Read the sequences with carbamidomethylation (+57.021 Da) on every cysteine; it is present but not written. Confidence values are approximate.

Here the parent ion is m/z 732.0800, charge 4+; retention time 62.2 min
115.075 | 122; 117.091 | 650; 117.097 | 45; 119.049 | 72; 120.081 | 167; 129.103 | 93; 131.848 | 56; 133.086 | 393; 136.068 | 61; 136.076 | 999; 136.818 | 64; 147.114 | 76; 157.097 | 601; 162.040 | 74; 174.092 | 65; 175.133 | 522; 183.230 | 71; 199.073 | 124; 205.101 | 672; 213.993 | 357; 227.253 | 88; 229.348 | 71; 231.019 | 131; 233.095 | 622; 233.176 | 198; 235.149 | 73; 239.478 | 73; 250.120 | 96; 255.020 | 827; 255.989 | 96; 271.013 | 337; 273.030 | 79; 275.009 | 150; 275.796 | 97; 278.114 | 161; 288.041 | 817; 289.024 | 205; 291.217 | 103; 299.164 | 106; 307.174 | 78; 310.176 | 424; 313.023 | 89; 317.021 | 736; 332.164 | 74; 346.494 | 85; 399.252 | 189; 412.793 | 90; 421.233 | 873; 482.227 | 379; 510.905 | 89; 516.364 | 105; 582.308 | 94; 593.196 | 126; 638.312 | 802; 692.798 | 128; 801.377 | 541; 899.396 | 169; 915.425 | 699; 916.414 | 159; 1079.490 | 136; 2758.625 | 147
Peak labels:
m/z 120.081: imm(F)
m/z 129.103: y1-H2O
m/z 136.076: imm(Y)
m/z 147.114: y1
m/z 205.101: a2
m/z 233.095: b2
m/z 310.176: y2
m/z 332.164: b3
m/z 482.227: y4
m/z 638.312: y6
m/z 801.377: y7
m/z 899.396: y8-NH3
m/z 916.414: y8
First choice: TMVGFGPEDDHFVAELTYN[Deamidated]YGVGDYK
Probability: 0.85
Not ruled out: something unlisted, 0.15
Formula: C133H185N29O44S; Explained intensity: 33%; Bond coverage: 8 of 25

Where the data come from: The sample under study is from Homo sapiens. The digestion used trypsin. Precursors were fragmented using HCD.